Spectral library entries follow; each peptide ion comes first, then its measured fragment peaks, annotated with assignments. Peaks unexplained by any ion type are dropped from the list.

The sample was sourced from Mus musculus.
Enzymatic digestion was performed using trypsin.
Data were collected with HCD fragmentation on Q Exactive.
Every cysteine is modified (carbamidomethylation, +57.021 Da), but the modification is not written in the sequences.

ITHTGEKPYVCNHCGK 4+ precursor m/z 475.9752
136.076,0.32 "imm. Y"
147.113,0.52 "y1"
187.144,0.38 "a2"
204.135,0.28 "y2"
215.140,0.23 "b2"
364.166,0.66 "y3"
378.833,0.57 "y9 3+"
422.445,0.24 "y14 4+"
425.180,0.17 "internal-HTGE"
437.691,0.34 "y7 2+"
501.228,0.31 "y4"
517.234,0.24 "y13 3+"
519.221,0.28 "y8 2+"
562.922,0.38 "y14 3+"
567.745,1.00 "y9 2+"
596.605,0.22 "y15 3+"
596.943,0.33 "y15 3+ iso1"
615.271,0.29 "y5"
639.304,0.16 "b6"
758.280,0.16 "y6-NH3"
775.311,0.72 "y6"
874.362,0.48 "y7"
1134.491,0.44 "y9"
ID confidence: near certain, 99%